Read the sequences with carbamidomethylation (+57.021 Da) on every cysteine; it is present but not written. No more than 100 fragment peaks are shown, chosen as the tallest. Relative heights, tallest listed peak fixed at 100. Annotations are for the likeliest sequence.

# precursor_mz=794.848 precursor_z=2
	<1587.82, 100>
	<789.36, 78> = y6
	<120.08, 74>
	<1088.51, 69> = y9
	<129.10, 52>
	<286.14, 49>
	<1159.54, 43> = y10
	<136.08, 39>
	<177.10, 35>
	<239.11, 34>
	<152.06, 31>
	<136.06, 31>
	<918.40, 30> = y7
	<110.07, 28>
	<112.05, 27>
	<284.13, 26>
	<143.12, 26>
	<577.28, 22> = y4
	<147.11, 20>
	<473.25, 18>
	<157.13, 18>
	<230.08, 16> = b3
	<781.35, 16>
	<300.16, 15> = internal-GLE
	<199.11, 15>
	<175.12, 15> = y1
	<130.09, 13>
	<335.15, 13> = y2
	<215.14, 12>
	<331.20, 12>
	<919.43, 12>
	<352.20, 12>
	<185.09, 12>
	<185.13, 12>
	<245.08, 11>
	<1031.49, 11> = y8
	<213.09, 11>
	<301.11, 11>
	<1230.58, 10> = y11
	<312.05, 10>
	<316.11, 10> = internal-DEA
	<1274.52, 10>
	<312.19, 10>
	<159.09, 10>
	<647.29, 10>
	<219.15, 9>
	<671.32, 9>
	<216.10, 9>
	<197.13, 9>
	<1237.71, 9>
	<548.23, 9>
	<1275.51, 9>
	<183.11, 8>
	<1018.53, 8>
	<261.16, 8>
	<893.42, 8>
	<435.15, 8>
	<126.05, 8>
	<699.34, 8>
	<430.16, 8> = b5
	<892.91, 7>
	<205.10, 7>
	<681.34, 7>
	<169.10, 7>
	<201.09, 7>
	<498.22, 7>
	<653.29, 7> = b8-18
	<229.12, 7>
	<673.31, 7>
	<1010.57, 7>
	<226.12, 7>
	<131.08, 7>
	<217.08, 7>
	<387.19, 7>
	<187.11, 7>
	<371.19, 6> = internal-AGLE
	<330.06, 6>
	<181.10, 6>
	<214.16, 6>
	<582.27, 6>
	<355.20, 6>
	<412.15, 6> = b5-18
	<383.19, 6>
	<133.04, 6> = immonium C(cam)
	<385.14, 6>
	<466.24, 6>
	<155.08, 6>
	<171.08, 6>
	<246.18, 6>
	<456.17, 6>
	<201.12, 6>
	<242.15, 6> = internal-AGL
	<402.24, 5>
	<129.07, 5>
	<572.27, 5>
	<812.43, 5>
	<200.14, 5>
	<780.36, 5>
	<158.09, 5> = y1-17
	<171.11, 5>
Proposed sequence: GGDEAAGLEPDLECR (99%)
Modifications: only the fixed ones; Formula: C63H101N19O27S; Matched intensity: 25%; Cleavages seen: 10 of 14; From protein: Alanine--tRNA ligase, cytoplasmic (Aars1, Q8BGQ7); Taxon: Mus musculus; Precursor neutral mass: 1587.681 Da; Specificity: one end was not made by the enzyme; Residues the ladder does not order: G1-D3, P10-D11, L12-E13

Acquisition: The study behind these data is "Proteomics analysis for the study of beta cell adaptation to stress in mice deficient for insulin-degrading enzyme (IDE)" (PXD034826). The sample was prepared from Mus musculus. Recorded for this sample: strain: NOD; material: pancreatic islets. Peptides were produced with trypsin as the protease. The spectra were recorded on timsTOF. Fragment peaks have been charge-reduced to 1+ wherever their charge could be determined.